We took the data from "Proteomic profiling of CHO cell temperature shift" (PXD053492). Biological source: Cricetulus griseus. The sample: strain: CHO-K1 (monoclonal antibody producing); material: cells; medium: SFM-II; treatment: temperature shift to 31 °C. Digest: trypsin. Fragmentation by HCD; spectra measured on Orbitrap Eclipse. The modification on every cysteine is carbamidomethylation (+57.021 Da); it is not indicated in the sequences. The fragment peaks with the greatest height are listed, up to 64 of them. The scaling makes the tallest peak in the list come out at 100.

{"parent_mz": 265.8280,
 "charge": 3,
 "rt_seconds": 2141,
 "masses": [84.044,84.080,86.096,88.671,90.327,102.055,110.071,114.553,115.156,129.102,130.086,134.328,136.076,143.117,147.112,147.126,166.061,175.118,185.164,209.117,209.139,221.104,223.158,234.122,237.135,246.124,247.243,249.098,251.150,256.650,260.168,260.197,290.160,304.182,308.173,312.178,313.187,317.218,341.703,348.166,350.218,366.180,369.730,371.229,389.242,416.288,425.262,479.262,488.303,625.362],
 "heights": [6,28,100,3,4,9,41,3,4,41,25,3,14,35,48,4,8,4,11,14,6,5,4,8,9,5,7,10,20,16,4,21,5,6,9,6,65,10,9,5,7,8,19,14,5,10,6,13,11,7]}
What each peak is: 147.11 is y1, 260.20 is y2, 389.24 is y3, 488.30 is y4, 625.36 is y5, 313.19 is y5^2, 369.73 is y6^2, 308.17 is b3, 129.10 is y1-H2O, 130.09 is y1-NH3, 371.23 is y3-H2O, 304.18 is y5-H2O^2, 290.16 is b3-H2O, 143.12 is a2, 209.14 is HV-CO internal, 237.14 is HV internal, 251.15 is LH internal, 348.17 is HVE-H2O internal, 350.22 is LHV internal, 366.18 is HVE internal, 479.26 is LHVE internal, 84.04 is imm E-H2O, 84.08 is imm K-NH3, 86.10 is imm L/I, 102.06 is imm E, 110.07 is imm H
Ranked matches:
#1 GLHVELK | high
Molecular formula: C36H62N10O10; Monoisotopic mass: 794.4650 Da; Error: -3.6 ppm; Share of listed intensity explained: 77%; Backbone bonds with an ion: 6 of 6; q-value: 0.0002; Organism: Cricetulus griseus; Observed mass: 794.462 Da; Residues the ladder does not order: none